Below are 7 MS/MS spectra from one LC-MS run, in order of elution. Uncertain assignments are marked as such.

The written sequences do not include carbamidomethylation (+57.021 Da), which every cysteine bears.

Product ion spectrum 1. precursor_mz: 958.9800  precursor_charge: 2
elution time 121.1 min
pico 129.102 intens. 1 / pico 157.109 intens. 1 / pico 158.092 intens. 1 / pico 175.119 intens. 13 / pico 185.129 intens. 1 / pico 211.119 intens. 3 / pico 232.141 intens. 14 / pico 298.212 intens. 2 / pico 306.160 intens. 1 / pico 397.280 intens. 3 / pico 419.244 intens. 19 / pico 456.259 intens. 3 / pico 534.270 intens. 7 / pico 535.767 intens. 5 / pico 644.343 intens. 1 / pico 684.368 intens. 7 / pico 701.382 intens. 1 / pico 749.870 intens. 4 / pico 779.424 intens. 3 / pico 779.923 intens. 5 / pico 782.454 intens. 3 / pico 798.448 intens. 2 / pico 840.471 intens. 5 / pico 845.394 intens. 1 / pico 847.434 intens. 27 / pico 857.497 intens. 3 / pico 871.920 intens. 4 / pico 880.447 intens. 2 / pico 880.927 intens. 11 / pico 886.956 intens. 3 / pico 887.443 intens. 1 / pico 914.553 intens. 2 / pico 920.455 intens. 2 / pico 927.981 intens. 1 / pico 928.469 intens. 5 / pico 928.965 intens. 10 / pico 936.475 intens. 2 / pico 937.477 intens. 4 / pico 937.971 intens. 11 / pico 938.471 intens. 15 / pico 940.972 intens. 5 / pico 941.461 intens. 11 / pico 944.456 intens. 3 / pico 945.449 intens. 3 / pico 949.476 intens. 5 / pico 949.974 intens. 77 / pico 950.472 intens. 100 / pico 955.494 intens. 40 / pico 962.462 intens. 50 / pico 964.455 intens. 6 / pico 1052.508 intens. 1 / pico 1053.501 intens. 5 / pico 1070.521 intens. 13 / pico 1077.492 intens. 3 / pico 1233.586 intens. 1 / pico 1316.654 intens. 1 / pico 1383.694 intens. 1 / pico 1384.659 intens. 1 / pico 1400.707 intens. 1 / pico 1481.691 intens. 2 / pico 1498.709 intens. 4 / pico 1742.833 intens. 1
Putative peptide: ARVEVERDN[Deamidated]LAEDIMR (0.99)
Calculated mass: 1915.9422 Da; Mass error: +1.7 ppm; Intensity explained: 78%; From protein: Vimentin (VIM, P08670)
Peak annotations: 950.472 = prec-NH3^2+, 949.974 = prec-H2O^2+, 962.462 = y8, 955.494 = b8, 847.434 = y7, 419.244 = y3, 938.471 = b8-NH3, 1070.521 = b9, 175.119 = y1, 534.270 = y4, 684.368 = b6, 840.471 = b7, 535.767 = b9^2+, 1053.501 = b9-NH3, 937.477 = b8-H2O, 1498.709 = b13, 749.870 = b13^2+, 871.920 = b15^2+, 945.449 = y8-NH3, 456.259 = b4, 211.119 = b2-NH3, 1077.492 = y9, 944.456 = y8-H2O, 1481.691 = b13-NH3, 185.129 = int LA, 1052.508 = b9-H2O, 306.160 = y2, 1233.586 = y10, 1742.833 = b15, 158.092 = y1-NH3, 1383.694 = b12, 157.109 = y1-H2O

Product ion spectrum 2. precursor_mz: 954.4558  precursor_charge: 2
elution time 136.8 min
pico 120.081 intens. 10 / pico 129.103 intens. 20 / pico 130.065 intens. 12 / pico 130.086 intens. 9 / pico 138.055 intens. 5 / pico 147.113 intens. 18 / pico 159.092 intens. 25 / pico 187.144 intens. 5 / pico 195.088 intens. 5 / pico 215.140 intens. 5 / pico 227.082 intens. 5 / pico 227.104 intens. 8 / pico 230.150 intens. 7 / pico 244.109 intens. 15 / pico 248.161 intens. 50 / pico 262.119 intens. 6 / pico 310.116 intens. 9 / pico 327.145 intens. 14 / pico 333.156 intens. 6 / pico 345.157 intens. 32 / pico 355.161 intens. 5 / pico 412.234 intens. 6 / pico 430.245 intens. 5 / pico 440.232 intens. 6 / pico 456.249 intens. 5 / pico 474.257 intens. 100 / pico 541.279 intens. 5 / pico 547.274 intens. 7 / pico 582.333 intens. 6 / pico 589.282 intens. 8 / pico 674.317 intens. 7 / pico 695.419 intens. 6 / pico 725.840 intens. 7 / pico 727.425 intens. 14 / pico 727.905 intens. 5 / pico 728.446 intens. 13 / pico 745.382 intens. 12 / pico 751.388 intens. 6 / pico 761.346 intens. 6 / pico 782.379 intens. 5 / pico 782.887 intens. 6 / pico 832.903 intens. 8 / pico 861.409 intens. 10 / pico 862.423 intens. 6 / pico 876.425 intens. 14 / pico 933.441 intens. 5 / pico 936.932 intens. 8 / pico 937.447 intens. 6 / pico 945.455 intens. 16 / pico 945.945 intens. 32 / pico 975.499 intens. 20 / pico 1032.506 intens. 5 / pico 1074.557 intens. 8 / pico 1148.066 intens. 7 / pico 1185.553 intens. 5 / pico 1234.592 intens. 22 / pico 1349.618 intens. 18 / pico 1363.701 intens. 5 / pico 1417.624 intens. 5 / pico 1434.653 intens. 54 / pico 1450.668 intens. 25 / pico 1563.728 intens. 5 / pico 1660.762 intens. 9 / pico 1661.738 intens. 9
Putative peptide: WGTLTDCVVMRDPQ[Deamidated]TK (0.99)
Calculated mass: 1906.8917 Da; Mass error: +2.8 ppm; Intensity explained: 75%; From protein: Heterogeneous nuclear ribonucleoprotein A3 (HNRNPA3, P51991)
Peak annotations: 474.257 = y4, 1434.653 = b12, 248.161 = y2, 945.945 = prec-NH3^2+, 345.157 = b3, 159.092 = immonium W, 1450.668 = y12, 1234.592 = y10, 129.103 = y1-H2O, 975.499 = y8, 1349.618 = y11, 147.113 = y1, 945.455 = prec-H2O^2+, 244.109 = b2, 327.145 = b3-H2O, 876.425 = y7, 745.382 = y6, 861.409 = y15^2+, 130.086 = y1-NH3, 1660.762 = b14, 832.903 = y14^2+, 1074.557 = y9, 589.282 = y5, 227.104 = int PQ[Deamidated], 674.317 = b6, 725.840 = y12^2+, 230.150 = y2-H2O, 782.887 = y13^2+ M+1, 440.232 = b4-H2O, 1417.624 = b12-NH3, 782.379 = y13^2+, 541.279 = b5-H2O, 187.144 = int TL-CO, 456.249 = y4-H2O, 215.140 = int TL

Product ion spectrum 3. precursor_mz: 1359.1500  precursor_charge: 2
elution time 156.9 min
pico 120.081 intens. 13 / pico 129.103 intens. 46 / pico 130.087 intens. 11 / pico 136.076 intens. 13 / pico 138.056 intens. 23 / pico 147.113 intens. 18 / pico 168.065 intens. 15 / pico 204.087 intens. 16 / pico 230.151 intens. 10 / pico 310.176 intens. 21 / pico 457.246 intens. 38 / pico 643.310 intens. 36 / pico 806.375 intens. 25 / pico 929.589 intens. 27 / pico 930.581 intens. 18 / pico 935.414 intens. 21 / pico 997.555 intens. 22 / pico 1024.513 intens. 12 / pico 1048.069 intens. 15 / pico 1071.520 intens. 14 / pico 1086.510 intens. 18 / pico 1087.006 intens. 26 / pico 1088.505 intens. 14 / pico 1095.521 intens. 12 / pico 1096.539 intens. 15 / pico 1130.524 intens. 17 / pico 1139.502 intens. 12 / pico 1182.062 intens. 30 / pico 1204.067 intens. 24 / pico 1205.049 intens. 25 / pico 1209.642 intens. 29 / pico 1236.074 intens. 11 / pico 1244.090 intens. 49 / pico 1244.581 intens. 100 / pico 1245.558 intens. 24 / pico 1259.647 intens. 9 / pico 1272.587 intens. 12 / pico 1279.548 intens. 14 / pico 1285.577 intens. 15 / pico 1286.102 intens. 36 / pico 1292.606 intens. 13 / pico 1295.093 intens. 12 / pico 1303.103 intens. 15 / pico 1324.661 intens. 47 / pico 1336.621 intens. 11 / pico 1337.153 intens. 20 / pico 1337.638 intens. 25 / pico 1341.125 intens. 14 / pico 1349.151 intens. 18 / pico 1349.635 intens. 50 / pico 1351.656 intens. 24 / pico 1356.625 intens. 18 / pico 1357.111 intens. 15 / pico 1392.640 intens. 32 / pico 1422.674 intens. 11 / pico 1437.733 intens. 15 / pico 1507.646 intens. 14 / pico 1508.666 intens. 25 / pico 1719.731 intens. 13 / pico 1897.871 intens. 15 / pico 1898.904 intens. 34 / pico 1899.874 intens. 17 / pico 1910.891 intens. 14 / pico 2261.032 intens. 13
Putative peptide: TKPIWTRNPDDITNEEYGEFYK as its M+1 isotope (0.90)
Calculated mass: 2715.2817 Da; Intensity explained: 44%; From protein: Heat shock protein HSP 90-alpha (HSP90AA1, P07900)
Peak annotations: 1349.635 = prec-H2O^2+, 1244.090 = y20^2+, 1324.661 = b11, 129.103 = y1-H2O, 457.246 = y3, 643.310 = y5, 1392.640 = y11, 1209.642 = b10, 806.375 = y6, 1204.067 = b20^2+, 997.555 = b8, 310.176 = y2, 935.414 = y7, 147.113 = y1, 1130.524 = b19^2+, 1285.577 = b21^2+, 1437.733 = b12, 1279.548 = y10, 1507.646 = y12, 1910.891 = b16, 120.081 = immonium F, 136.076 = immonium Y, 1719.731 = y14, 130.087 = y1-NH3, 230.151 = b2

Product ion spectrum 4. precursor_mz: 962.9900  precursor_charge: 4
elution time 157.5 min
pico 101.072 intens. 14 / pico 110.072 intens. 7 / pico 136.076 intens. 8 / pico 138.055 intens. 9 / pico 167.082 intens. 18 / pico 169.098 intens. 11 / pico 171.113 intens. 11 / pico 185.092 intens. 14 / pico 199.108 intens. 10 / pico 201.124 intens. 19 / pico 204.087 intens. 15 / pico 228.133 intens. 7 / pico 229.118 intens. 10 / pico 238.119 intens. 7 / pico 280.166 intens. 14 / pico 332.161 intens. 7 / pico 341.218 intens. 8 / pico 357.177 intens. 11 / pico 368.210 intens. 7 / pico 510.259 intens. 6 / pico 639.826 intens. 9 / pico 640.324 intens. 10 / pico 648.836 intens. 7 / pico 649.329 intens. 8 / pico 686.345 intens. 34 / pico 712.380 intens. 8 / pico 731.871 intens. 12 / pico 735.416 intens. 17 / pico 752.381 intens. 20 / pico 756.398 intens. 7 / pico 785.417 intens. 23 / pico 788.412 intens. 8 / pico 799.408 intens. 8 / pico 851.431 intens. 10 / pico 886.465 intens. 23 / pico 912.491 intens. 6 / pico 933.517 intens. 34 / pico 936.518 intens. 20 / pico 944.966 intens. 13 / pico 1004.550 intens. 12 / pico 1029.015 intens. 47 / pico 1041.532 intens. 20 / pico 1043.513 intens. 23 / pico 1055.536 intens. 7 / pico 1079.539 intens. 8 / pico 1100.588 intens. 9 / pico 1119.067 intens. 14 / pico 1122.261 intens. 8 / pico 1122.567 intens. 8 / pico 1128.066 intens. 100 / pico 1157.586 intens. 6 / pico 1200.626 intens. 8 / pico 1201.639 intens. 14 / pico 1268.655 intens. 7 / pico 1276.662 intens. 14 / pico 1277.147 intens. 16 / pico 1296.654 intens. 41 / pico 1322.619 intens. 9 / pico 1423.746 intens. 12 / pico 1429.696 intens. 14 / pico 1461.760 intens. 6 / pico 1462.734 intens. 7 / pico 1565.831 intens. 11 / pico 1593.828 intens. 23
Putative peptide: DLQQSIAREPSAPSIPTPAYQSSPAGGHAPTPPTPAPR as its M+1 isotope (0.90)
Calculated mass: 3846.9289 Da; Intensity explained: 71%; From protein: Programmed cell death 6-interacting protein (PDCD6IP, Q8WUM4)
Peak annotations: 1128.066 = y23^2+, 1029.015 = y21^2+, 1296.654 = b12, 686.345 = y21^3+, 933.517 = y9, 1593.828 = b15, 1041.532 = b9, 752.381 = y23^3+, 201.124 = a2, 167.082 = int PS-H2O, 735.416 = y7, 185.092 = int PS, 101.072 = immonium Q, 1276.662 = y26^2+, 1119.067 = y23-H2O^2+, 944.966 = y19^2+, 731.871 = b14-H2O^2+, 1004.550 = y10, 1423.746 = y15, 357.177 = b3, 169.098 = int AP, 1565.831 = a15, 171.113 = int PT-CO, 229.118 = b2, 199.108 = int PT, 851.431 = y26^3+, 640.324 = b12-NH3^2+, 639.826 = b12-H2O^2+, 799.408 = y17^2+, 788.412 = b15-H2O^2+, 712.380 = y15^2+, 1079.539 = y22^2+, 136.076 = immonium Y, 1268.655 = a12, 1462.734 = b14-H2O, 110.072 = immonium H, 368.210 = y7^2+, 756.398 = b7, 332.161 = int PAY, 648.836 = b12^2+, 912.491 = b8

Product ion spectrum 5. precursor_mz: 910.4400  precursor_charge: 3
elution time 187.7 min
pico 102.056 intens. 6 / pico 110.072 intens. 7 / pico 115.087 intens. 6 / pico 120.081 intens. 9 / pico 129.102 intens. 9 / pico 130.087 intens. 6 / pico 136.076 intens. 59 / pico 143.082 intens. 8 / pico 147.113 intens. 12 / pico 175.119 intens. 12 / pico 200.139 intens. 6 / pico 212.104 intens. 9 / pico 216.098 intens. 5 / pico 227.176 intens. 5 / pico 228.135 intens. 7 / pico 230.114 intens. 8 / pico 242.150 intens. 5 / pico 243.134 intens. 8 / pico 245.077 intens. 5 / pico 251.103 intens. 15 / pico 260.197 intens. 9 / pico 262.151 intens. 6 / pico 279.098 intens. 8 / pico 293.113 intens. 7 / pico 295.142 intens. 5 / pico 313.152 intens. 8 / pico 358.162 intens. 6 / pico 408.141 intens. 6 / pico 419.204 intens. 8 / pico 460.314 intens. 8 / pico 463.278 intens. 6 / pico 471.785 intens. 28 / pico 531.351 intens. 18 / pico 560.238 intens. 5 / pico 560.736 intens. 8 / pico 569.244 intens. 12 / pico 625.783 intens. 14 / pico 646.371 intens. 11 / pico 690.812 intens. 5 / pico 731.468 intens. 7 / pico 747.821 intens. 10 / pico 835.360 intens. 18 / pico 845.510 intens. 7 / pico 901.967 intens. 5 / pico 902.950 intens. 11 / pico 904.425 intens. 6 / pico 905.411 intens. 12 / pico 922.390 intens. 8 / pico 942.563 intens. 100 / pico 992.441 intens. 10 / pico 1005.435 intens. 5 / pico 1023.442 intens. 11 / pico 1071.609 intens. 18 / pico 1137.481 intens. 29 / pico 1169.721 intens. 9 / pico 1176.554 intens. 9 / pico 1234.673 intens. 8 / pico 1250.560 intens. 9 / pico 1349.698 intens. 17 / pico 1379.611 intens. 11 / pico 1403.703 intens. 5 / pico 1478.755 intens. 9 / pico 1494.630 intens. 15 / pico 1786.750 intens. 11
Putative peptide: AAYDREESTNLEDYEPNTVASLLK as its M+1 isotope (0.90)
Calculated mass: 2727.2875 Da; Intensity explained: 80%; From protein: RalA-binding protein 1 (RALBP1, Q15311)
Peak annotations: 942.563 = y9, 136.076 = immonium Y, 1137.481 = b10, 471.785 = y9^2+, 835.360 = b7, 1071.609 = y10, 531.351 = y5, 1349.698 = y12, 1494.630 = b13, 251.103 = int YD-CO, 625.783 = b11^2+, 569.244 = b10^2+, 147.113 = y1, 1379.611 = b12, 1023.442 = b9, 1786.750 = b15, 747.821 = b13^2+, 1250.560 = b11, 129.102 = y1-H2O, 212.104 = int PN, 260.197 = y2, 279.098 = int YD, 560.736 = b10-NH3^2+, 313.152 = int PNT, 460.314 = y4, 922.390 = b8, 1234.673 = y11, 143.082 = b2, 243.134 = int LE, 228.135 = int NL, 731.468 = y7, 845.510 = y8, 293.113 = int YE, 200.139 = int NL-CO, 115.087 = a2, 130.087 = y1-NH3, 102.056 = immonium E, 904.425 = prec-NH3^3+, 408.141 = int EDY, 358.162 = int LED, 295.142 = int PNT-H2O, 227.176 = int LL, 245.077 = int ED, 216.098 = int TN, 1005.435 = b9-H2O

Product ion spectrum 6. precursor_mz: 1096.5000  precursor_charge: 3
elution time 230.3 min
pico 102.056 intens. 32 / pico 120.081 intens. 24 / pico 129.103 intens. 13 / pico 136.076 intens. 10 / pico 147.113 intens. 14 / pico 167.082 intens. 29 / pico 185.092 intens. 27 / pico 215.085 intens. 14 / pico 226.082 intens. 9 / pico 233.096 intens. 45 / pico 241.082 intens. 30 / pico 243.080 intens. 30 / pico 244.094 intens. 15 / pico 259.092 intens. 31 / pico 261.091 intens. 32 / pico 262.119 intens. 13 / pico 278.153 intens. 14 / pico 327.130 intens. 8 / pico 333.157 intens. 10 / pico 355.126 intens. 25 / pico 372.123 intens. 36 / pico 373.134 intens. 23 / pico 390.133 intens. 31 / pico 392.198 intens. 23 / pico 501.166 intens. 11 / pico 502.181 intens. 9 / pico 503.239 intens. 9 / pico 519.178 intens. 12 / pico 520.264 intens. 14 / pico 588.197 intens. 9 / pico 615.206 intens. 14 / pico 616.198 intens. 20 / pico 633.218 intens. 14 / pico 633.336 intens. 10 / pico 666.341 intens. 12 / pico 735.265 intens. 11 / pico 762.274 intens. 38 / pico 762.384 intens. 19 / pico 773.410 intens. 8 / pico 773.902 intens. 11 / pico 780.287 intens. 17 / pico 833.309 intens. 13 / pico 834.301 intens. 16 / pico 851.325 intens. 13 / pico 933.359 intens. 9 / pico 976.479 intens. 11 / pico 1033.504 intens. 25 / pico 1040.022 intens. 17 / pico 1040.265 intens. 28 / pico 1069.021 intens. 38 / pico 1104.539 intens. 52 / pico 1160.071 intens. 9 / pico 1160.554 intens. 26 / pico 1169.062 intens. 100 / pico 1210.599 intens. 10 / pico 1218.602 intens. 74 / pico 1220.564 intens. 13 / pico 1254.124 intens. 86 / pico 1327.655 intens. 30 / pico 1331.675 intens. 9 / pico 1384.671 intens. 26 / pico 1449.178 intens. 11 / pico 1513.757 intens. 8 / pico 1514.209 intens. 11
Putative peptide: EMEENFAVEAANYQDTIGRLQDEIQNMK as its M+1 isotope (0.90)
Calculated mass: 3285.4918 Da; Intensity explained: 84%; From protein: Vimentin (VIM, P08670)
Peak annotations: 1169.062 = y20^2+, 1254.124 = y22^2+, 1218.602 = y21^2+, 1104.539 = y19^2+, 233.096 = a2, 1069.021 = y18^2+, 762.274 = b6-H2O, 372.123 = b3-H2O, 261.091 = b2, 102.056 = a1, 259.092 = int EE, 390.133 = b3, 241.082 = int EE-H2O, 243.080 = b2-H2O, 1327.655 = y23^2+, 1160.554 = y20-NH3^2+, 1384.671 = y24^2+, 1033.504 = y17^2+, 355.126 = int EEN-H2O, 120.081 = immonium F, 392.198 = y3, 373.134 = int EEN, 616.198 = b5-NH3, 762.384 = y6, 780.287 = b6, 834.301 = b7-NH3, 244.094 = int EN, 278.153 = y2, 615.206 = b5-H2O, 147.113 = y1, 633.218 = b5, 129.103 = y1-H2O, 262.119 = int NF, 851.325 = b7, 833.309 = b7-H2O, 666.341 = y11^2+, 519.178 = b4, 976.479 = y16^2+, 501.166 = b4-H2O, 1449.178 = y25^2+, 136.076 = immonium Y, 333.157 = int NFA, 633.336 = y5, 226.082 = int EN-H2O, 933.359 = b8-NH3, 503.239 = y8^2+, 1331.675 = y11, 773.410 = y13^2+

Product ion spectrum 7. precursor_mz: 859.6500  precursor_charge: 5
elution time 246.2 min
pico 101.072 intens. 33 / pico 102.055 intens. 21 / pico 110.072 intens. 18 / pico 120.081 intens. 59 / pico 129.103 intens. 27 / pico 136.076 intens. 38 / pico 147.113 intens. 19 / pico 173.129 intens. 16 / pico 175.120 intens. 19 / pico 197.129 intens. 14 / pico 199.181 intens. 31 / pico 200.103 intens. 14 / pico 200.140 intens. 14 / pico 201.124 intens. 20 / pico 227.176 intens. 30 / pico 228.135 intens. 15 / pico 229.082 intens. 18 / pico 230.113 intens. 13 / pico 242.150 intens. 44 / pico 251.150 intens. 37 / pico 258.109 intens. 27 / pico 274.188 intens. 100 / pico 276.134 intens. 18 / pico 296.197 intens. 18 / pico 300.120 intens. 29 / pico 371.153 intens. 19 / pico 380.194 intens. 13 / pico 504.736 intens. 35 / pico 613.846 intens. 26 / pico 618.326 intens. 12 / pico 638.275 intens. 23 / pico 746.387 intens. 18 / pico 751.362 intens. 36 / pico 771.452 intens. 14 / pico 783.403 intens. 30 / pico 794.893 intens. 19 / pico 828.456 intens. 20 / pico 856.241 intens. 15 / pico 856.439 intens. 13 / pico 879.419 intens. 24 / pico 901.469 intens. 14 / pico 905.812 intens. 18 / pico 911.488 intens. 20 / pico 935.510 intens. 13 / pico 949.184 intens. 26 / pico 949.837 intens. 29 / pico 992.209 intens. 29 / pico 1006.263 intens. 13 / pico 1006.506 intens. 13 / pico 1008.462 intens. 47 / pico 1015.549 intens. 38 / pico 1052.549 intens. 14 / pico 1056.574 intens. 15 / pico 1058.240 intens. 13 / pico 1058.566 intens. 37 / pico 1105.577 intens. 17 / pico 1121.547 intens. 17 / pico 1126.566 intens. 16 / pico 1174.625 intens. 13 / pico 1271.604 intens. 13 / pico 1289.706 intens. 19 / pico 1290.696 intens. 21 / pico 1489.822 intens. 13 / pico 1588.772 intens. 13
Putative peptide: LHEEEIQELQAQIQEQHVQIDVDVSKPDLTAALRDVR as its M+1 isotope (0.80) / LHEEEIQELQAQIQEQHVQ[Deamidated]IDVDVSKPDLTAALRDVR (0.05) / none of these (0.15)
From protein: Vimentin (VIM, P08670)
Peak annotations for the leading candidate: 274.188 = y2, 1008.462 = b8, 1015.549 = y27^3+, 251.150 = b2, 1058.566 = y28^3+ M+1, 751.362 = b6, 504.736 = b8^2+, 101.072 = immonium Q, 613.846 = y11^2+, 949.184 = y25^3+, 879.419 = b7, 638.275 = b5, 102.055 = immonium E, 911.488 = y24^3+, 828.456 = y15^2+, 175.120 = y1, 110.072 = immonium H, 1121.547 = b9, 1058.240 = y28^3+, 935.510 = y17^2+, 380.194 = b3

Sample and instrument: Sample from Homo sapiens. Precursors were fragmented using HCD.